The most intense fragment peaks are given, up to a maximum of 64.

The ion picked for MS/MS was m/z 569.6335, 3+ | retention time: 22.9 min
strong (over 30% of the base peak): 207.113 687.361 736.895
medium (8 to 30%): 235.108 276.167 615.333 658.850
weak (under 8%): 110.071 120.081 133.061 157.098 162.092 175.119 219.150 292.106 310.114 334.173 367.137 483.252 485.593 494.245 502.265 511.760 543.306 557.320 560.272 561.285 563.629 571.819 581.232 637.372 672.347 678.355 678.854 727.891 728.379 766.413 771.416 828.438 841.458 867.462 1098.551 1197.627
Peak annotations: y1 = 175.119, y2 = 276.167, y4 = 502.265, y9^2+ = 543.306, y10^2+ = 571.819, y11^2+ = 615.333, y12^2+ = 658.850, y13^2+ = 687.361, y14^2+ = 736.895, b2 = 235.108, b3 = 334.173, y7-NH3 = 841.458, y13-H2O^2+ = 678.355, y13-NH3^2+ = 678.854, y14-H2O^2+ = 727.891, a2 = 207.113, parent-H2O^3+ = 563.629, int. VG = 157.098, imm. F = 120.081
Interpretation: SFVGSSGNLISRPETR
Certainty: secure, 99%
Other possibilities: none in contention
Modifications: none
Formula: C72H119N23O25
Monoisotopic mass: 1705.8747 Da
Matched intensity: 82%
Cleavages seen: 9 of 15
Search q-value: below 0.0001
Protein match: Beta-agarase (Celly_2860, F0RBM7)
Position in protein: 118-133
Protein's organism: Cellulophaga lytica
Order not shown by the fragments: S1-F2, N8-R12, P13-E14

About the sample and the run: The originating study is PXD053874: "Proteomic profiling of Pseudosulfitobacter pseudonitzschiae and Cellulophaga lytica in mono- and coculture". The study covers Cellulophaga lytica and Pseudosulfitobacter pseudonitzschiae. The sample: material: cells from agar colonies; medium: RMAR agar (1.2% agar). Digest: trypsin. For these measurements the instrument was Orbitrap Exploris 480 and fragmentation was done by HCD.